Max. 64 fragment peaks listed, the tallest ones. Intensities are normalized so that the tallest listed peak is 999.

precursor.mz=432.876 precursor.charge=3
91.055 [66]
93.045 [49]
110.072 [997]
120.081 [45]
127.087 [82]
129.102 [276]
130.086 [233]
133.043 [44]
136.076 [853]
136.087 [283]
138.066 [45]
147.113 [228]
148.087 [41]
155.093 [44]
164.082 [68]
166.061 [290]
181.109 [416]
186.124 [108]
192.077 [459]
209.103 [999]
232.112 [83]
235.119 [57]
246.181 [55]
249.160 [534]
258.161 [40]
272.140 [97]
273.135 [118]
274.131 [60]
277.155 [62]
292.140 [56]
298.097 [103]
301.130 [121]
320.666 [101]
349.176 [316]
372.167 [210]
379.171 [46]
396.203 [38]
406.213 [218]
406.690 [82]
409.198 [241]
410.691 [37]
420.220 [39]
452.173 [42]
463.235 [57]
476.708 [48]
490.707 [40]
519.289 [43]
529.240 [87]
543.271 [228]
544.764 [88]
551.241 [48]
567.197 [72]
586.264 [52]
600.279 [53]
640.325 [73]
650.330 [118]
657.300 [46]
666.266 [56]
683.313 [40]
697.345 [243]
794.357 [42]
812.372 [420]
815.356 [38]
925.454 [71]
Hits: {"AHYIDGPHC[Carbamidomethyl]VK": "99%"}
Monoisotopic mass: 1295.6081 Da
Residues whose order the peaks leave open: none
Labelled peaks:
91.055 [66] "unknown"
93.045 [49] "unknown"
110.072 [997] "immonium H"
120.081 [45] "unknown"
127.087 [82] "unknown"
129.102 [276] "y1-H2O"
130.086 [233] "y1-NH3"
133.043 [44] "immonium C(cam)"
136.076 [853] "immonium Y"
136.087 [283] "unknown"
138.066 [45] "unknown"
147.113 [228] "y1"
148.087 [41] "unknown"
155.093 [44] "unknown"
164.082 [68] "unknown"
166.061 [290] "unknown"
181.109 [416] "a2"
186.124 [108] "unknown"
192.077 [459] "unknown"
209.103 [999] "b2"
232.112 [83] "unknown"
235.119 [57] "internal PH"
246.181 [55] "y2"
249.160 [534] "internal YI-CO"
258.161 [40] "unknown"
272.140 [97] "y4^2+"
273.135 [118] "internal HY-CO"
274.131 [60] "unknown"
277.155 [62] "internal YI"
292.140 [56] "internal GPH"
298.097 [103] "internal HC[Carbamidomethyl]"
301.130 [121] "internal HY"
320.666 [101] "y5^2+"
349.176 [316] "y6^2+"
372.167 [210] "b3"
379.171 [46] "unknown"
396.203 [38] "unknown"
406.213 [218] "y3"
406.690 [82] "y7^2+"
409.198 [241] "y10^3+"
410.691 [37] "unknown"
420.220 [39] "unknown"
452.173 [42] "internal GPHC[Carbamidomethyl]"
463.235 [57] "y8^2+"
476.708 [48] "unknown"
490.707 [40] "unknown"
519.289 [43] "unknown"
529.240 [87] "internal HYID"
543.271 [228] "y4"
544.764 [88] "y9^2+"
551.241 [48] "unknown"
567.197 [72] "unknown"
586.264 [52] "unknown"
600.279 [53] "b5"
640.325 [73] "y5"
650.330 [118] "unknown"
657.300 [46] "b6"
666.266 [56] "unknown"
683.313 [40] "unknown"
697.345 [243] "y6"
794.357 [42] "y7-H2O"
812.372 [420] "y7"
815.356 [38] "unknown"
925.454 [71] "y8"

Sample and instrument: Organism: Homo sapiens. Fragmentation was carried out by HCD.